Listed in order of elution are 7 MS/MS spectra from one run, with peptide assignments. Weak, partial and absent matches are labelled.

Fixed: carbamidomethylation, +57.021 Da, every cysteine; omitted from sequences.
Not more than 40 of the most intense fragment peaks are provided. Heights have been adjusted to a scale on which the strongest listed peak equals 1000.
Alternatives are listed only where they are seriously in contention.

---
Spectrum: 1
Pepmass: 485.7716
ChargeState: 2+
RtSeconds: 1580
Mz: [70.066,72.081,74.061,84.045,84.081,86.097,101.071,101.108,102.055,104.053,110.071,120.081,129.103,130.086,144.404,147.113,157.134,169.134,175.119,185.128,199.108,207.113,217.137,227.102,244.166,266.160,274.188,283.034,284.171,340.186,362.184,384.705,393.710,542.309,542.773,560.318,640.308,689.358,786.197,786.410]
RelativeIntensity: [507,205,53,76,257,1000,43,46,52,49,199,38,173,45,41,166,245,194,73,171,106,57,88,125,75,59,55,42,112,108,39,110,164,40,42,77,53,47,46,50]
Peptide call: IAPELYHK
Estimated confidence: 0.85
Organism: Sparus aurata
Order not fixed by the main ion series: I1-A2, L5-Y6
Assignments: 147.113 = y1 | 284.171 = y2 | 560.318 = y4 | 689.358 = y5 | 786.410 = y6 | 393.710 = y6(2+) | 185.128 = b2 | 129.103 = y1-H2O | 130.086 = y1-NH3 | 266.160 = y2-H2O | 542.309 = y4-H2O | 384.705 = y6-H2O(2+) | 157.134 = a2 | 199.108 = int(PE-CO) | 227.102 = int(PE) | 340.186 = int(PEL) | 640.308 = int(PELYH) | 70.066 = imm. P | 84.045 = imm. E-H2O | 84.081 = imm. K-NH3 | 86.097 = imm. L/I | 101.108 = imm. K | 102.055 = imm. E | 110.071 = imm. H

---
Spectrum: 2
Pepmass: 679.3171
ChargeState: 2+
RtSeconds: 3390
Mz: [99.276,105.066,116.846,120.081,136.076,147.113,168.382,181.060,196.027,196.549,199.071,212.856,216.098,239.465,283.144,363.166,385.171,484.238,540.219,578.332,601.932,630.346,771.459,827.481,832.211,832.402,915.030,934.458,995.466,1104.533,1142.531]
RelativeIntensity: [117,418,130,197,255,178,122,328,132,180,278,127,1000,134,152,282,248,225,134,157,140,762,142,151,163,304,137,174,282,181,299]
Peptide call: not identified

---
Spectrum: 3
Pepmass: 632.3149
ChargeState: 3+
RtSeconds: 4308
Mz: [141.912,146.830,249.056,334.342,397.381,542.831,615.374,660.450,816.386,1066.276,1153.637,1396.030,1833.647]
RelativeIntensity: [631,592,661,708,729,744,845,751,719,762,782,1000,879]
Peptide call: unassigned

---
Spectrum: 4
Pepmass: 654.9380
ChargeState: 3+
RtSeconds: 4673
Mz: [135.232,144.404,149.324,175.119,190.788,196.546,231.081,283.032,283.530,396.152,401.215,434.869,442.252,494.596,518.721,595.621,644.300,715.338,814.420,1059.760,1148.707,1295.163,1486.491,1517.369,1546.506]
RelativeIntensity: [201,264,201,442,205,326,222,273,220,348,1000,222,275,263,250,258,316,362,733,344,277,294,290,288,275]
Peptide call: no reliable match

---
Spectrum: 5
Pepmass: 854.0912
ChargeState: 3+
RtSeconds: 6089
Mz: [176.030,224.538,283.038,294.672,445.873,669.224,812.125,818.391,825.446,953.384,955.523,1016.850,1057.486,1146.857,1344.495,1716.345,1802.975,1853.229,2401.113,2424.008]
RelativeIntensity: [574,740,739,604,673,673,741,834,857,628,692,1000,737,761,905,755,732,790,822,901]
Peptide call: no confident match

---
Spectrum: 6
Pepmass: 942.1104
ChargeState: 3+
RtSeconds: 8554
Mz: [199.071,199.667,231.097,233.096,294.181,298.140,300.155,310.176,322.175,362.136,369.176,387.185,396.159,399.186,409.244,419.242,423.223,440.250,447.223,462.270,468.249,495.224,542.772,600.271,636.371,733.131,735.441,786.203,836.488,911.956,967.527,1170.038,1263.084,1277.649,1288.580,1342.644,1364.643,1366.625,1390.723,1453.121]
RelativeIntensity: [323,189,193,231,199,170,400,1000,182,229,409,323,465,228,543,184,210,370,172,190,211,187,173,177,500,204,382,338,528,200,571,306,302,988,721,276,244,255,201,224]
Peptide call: unassigned

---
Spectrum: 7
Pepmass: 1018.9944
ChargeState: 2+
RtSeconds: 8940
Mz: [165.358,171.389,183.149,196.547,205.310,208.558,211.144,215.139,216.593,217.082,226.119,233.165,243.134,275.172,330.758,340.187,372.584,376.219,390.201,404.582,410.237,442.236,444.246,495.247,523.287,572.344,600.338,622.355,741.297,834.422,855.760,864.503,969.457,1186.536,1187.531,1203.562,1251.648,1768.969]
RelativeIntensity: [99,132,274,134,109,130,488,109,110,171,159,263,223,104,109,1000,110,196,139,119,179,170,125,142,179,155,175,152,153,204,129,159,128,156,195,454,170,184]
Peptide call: LILGNDNNDYAPLEFLES
Estimated confidence: 0.60
Assignments: 495.247 = y4 | 834.422 = y7 | 969.457 = b9 | 1203.562 = b11 | 217.082 = y2-H2O | 1186.536 = b11-NH3 | 1187.531 = b11-NH3 M+1
Probably co-isolated: TTLQTLFPQIAVETEQSNWLQVFTQK [z=3] - 275.172 = y2 | 376.219 = y3 | 444.246 = b4 | 523.287 = y4 | 622.355 = y5

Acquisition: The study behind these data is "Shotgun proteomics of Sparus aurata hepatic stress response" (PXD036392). Sample source (organism): Sparus aurata. The proteins were cleaved with trypsin. Which instrument? Q Exactive.